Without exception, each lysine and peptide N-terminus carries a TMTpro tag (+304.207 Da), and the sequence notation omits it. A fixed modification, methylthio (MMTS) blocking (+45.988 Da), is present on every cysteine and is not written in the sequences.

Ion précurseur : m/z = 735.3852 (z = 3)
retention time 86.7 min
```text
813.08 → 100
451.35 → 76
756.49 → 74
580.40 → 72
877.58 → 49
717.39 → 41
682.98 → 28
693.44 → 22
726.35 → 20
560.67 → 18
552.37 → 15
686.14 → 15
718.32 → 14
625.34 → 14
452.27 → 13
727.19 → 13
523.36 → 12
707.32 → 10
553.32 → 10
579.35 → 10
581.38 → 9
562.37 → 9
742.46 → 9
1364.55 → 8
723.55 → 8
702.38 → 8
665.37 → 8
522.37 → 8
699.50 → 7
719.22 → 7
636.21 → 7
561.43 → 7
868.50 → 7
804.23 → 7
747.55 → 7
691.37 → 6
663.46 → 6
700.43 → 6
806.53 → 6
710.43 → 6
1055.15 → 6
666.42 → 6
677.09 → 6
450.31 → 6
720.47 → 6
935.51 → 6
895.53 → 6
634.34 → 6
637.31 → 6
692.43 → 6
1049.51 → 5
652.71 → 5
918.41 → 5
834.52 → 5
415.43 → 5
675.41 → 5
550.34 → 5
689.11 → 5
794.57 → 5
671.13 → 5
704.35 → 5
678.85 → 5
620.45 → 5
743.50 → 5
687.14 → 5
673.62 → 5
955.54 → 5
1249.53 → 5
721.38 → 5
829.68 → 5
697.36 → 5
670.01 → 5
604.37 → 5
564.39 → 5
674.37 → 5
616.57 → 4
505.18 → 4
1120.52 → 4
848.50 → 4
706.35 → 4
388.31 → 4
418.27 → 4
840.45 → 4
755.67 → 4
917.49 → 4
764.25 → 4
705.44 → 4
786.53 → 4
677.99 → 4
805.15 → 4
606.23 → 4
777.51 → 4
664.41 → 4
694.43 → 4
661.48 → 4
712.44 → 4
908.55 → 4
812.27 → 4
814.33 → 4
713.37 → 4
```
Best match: IDSWENAEDFLEK (confidence 99%)
Formula: C87[13C]14H152N18[15N]4O32 | Theoretical neutral mass: 2203.1294 Da | Explained intensity: 51% | Cleavages seen: 11 of 12 | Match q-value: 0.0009 | From protein: Nucleolar GTP-binding protein 2 (GNL2, Q13823) | Measured neutral mass: 2203.134 Da
Marked peaks: 418.27 is b1, 451.35 is y1, 452.27 is y1 M+1, 560.67 is b7²⁺, 562.37 is y2-H2O, 580.40 is y2, 581.38 is y2 M+1, 620.45 is b3, 625.34 is b8²⁺, 682.98 is b9²⁺, 693.44 is y3, 694.43 is y3 M+1, 756.49 is b10²⁺, 806.53 is b4, 813.08 is b11²⁺, 840.45 is y4, 877.58 is b12²⁺, 917.49 is b5-H2O, 935.51 is b5, 955.54 is y5, 1049.51 is b6, 1120.52 is b7, 1249.53 is b8, 1364.55 is b9

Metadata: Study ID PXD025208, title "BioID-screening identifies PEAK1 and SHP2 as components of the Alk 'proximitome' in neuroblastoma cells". The sample was prepared from Homo sapiens. Sample conditions: strain: neuroblastoma cell line expressing inducible ALK-BirA*; material: cells; extract: streptavidin pull-down of biotinylated proteins. The digesting enzyme was trypsin. The instrument in this experiment was Orbitrap Fusion Lumos; ions were fragmented by CID. The fragment scans are low resolution (about ±0.5 m/z).